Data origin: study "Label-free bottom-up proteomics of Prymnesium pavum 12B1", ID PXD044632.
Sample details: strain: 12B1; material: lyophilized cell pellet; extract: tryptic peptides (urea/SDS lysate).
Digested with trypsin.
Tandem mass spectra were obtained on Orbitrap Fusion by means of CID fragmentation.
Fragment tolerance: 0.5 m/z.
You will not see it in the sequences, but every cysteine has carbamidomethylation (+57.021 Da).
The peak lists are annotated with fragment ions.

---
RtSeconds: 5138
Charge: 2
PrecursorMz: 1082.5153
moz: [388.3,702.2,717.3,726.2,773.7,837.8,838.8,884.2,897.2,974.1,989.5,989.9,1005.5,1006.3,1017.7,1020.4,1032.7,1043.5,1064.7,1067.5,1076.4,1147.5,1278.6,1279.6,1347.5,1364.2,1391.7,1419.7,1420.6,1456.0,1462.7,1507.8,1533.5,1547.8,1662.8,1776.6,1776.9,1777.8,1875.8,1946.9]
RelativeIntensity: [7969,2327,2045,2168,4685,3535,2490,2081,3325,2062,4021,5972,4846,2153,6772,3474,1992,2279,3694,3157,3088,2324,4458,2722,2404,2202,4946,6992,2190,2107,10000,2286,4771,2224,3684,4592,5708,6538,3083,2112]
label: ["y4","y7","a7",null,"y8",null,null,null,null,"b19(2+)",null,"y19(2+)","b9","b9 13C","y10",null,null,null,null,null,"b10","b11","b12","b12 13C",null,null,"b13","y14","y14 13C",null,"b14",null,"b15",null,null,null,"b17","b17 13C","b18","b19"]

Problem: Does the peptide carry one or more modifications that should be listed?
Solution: No.

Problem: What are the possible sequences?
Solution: ADRDEASPYAAMLAAQDVAAK
Conf.: 0.99

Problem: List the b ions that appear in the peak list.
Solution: b9, b10, b11, b12, b13, b14, b15, b17, b18 and b19.